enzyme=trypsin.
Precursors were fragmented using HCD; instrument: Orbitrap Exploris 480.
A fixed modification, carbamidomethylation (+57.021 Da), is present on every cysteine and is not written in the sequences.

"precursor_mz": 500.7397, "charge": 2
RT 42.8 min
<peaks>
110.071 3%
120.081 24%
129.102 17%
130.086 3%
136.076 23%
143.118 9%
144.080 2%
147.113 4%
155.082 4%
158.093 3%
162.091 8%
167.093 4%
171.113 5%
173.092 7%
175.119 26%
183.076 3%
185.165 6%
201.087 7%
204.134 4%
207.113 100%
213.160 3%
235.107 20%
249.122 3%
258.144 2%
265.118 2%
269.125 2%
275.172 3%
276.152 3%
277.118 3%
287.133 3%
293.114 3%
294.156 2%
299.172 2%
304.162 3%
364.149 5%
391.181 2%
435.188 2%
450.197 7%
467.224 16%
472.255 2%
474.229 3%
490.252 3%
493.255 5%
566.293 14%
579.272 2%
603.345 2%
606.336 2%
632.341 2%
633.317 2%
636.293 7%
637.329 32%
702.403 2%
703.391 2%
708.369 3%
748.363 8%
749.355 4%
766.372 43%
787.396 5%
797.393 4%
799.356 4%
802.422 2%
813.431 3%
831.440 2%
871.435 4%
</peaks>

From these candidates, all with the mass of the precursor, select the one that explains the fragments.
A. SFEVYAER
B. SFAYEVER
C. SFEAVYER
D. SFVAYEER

Option: C; peptide: SFEAVYER. The b and y ion matches total 6 for A, 4 for B, 9 for C and 4 for D.

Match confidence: 99%
Assigned peaks: y1 at 175.12 | y2 at 304.16 | y3 at 467.22 | y4 at 566.29 | y5 at 637.33 | y6 at 766.37 | b2 at 235.11 | b3 at 364.15 | b4 at 435.19 | y1-NH3 at 158.09 | y2-NH3 at 287.13 | y3-NH3 at 450.20 | y6-H2O at 748.36 | a2 at 207.11 | internal-AV-CO at 143.12 | internal-AV at 171.11 | internal-EA-CO at 173.09 | internal-EA-H2O at 183.08 | internal-EA at 201.09 | internal-FE-CO at 249.12 | internal-YE-CO at 265.12 | internal-FE at 277.12 | internal-YE at 293.11 | imm. F at 120.08 | imm. Y at 136.08